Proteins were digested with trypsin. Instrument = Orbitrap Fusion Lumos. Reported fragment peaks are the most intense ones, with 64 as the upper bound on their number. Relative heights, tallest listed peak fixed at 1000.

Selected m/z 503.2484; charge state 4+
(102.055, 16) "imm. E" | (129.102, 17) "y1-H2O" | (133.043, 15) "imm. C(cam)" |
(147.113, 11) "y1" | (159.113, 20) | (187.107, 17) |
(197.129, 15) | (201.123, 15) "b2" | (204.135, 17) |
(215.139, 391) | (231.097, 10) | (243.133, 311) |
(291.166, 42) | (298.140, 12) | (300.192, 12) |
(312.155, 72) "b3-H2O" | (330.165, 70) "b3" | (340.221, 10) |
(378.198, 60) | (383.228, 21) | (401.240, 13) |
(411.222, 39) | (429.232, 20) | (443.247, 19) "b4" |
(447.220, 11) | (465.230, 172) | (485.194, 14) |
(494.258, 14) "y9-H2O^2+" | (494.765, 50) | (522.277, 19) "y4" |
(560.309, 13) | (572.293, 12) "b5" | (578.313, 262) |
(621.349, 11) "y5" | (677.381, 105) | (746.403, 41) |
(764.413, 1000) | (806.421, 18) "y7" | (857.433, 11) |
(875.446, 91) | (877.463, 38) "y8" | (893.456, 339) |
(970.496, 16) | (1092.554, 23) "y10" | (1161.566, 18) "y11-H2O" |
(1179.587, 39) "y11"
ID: VTELEC[Carbamidomethyl]VSSQANAVHTHK, 90%
Mods: carbamidomethylation on C6 | Formula: C83H136N26O30S | Mass error: +0.4 ppm | Backbone bonds with an ion: 11 of 17